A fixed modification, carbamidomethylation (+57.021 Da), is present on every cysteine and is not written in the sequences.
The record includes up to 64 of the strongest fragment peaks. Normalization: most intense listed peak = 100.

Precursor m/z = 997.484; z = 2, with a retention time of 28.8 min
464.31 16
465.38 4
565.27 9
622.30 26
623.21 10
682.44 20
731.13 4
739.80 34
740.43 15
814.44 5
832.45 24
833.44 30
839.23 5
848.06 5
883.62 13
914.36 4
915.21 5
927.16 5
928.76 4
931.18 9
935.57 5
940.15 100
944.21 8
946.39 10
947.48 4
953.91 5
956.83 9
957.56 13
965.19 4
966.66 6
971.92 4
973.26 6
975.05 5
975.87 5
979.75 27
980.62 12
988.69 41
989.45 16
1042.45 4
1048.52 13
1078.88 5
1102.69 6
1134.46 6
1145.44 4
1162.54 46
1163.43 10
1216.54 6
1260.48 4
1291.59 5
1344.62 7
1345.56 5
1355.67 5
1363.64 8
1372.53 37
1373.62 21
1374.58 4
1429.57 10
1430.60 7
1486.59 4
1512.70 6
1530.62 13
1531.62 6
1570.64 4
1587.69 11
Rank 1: DLATDDFNRNPIGTGPYK - confident, 99%
Modifications: none; Molecular formula: C87H132N24O30; Calculated monoisotopic mass: 1992.9541 Da; Matched intensity: 71%; Bonds covered: 13 of 17; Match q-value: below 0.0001; Observed mass: 1992.953 Da; Residues the ladder does not order: T4-D5, P11-I12, P16-K18
Marked peaks: y4 464.31, y5 565.27, y6 622.30, y8 832.45, y9 946.39, y10 1102.69, y11 1216.54, y12 1363.64, y12^2 682.44, y13^2 739.80, y15^2 848.06, y16^2 883.62, y17^2 940.15, b9 1048.52, b10 1162.54, b12 1372.53, b13 1429.57, b14 1530.62, b15 1587.69, y8-H2O 814.44, y17-H2O^2 931.18, b10-NH3 1145.44, b12-NH3 1355.67, b14-H2O 1512.70, b15-NH3 1570.64, a10 1134.46, a12 1344.62, precursor-H2O^2 988.69, y4+i 465.38, y6+i 623.21, y9+i 947.48, b10+i 1163.43, b12+i 1373.62, b13+i 1430.60, b14+i 1531.62

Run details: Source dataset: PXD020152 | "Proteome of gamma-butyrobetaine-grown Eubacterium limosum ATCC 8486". organism=Eubacterium limosum. Sample conditions: strain: ATCC 8486; genome: CP019962.1; material: cells; treatment: gamma-butyrobetaine as growth substrate; dose: 50 mM; medium: defined anaerobic low salt medium. The protease used was trypsin. Instrument | Orbitrap Fusion. The fragment scans are low resolution (about ±0.5 m/z).